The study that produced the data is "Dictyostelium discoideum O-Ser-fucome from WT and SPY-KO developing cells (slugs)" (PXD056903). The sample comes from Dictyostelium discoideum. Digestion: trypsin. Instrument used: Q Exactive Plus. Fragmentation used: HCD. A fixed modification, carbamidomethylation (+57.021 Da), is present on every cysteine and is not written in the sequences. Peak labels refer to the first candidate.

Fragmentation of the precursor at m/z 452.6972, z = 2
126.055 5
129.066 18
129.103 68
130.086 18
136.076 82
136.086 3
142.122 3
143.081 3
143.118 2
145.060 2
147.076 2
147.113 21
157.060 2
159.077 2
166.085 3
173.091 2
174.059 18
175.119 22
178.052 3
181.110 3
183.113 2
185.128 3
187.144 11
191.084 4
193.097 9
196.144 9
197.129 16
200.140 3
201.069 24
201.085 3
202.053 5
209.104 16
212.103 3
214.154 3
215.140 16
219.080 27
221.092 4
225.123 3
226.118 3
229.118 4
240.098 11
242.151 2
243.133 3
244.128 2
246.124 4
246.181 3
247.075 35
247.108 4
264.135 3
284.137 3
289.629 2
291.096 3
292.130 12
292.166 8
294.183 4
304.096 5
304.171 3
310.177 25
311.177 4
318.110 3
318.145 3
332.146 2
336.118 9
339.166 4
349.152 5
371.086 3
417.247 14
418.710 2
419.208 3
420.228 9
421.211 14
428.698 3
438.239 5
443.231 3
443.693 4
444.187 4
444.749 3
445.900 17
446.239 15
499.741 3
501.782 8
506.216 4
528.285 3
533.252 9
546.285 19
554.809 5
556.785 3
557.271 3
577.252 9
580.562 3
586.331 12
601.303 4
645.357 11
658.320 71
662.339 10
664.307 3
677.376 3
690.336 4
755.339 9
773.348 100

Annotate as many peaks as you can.
y1 (147.113); y2 (310.177); y3 (438.239); y4 (601.303); y5 (658.320); y6 (773.348); b2 (247.075); b3 (304.096); y1-H2O (129.103); y1-NH3 (130.086); y2-H2O (292.166); y3-H2O (420.228); y3-NH3 (421.211); y6-H2O (755.339); a2 (219.080); precursor-H2O²⁺ (443.693); precursor-NH3²⁺ (444.187); internal GY-CO (193.097); internal GY (221.092); internal YQ-CO (264.135); internal YQ (292.130); internal DGY (336.118); internal GYQ (349.152); Imm-Y (136.076)

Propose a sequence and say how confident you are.
MDGYQYK - confident